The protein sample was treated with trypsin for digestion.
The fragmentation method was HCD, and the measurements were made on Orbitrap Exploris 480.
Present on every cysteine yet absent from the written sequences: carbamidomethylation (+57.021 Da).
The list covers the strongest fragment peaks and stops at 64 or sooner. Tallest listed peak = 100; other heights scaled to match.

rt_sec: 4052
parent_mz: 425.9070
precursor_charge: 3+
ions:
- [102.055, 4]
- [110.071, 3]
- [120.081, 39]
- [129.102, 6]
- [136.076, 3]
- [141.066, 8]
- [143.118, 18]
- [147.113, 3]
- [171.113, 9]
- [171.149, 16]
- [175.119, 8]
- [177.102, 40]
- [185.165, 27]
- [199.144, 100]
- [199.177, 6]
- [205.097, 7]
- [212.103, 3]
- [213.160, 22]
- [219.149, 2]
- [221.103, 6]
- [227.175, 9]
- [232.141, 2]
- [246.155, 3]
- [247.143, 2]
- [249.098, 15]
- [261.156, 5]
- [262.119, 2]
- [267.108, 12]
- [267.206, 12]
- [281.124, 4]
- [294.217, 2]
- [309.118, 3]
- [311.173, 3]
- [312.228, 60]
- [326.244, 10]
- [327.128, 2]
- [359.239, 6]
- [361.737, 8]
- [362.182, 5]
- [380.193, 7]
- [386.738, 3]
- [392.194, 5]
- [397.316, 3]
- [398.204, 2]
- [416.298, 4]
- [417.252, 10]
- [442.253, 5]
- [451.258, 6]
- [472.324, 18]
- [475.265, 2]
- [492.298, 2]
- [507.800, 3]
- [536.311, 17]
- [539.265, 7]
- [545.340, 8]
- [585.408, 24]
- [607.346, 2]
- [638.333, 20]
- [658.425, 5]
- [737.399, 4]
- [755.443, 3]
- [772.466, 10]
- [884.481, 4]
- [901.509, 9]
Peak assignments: 102.055 = imm(E), 120.081 = imm(F), 175.119 = y1, 177.102 = a2, 205.097 = b2, 262.119 = b3, 386.738 = y6 2+, 416.298 = y3, 442.253 = y7-H2O 2+, 451.258 = y7 2+, 507.800 = y8 2+, 536.311 = y9 2+, 545.340 = y4, 658.425 = y5, 755.443 = y6-NH3, 772.466 = y6, 884.481 = y7-NH3, 901.509 = y7
Proposed peptide: GFGLENLELKR (very strong)
Elemental formula: C57H94N16O17
Calculated monoisotopic mass: 1274.6983 Da
Precursor error: +0.7 ppm
Share of listed intensity explained: 26%
Backbone bonds with an ion: 8 of 10
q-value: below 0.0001
Measured neutral mass: 1274.699 Da
Residues whose order the peaks leave open: G1-F2, L9-K10
Likely co-fragmented peptide: LVVFMNK (2+), giving 147.113 = y1, 213.160 = b2, 261.156 = y2, 312.228 = b3, 392.194 = y3, 539.265 = y4, 638.333 = y5, 737.399 = y6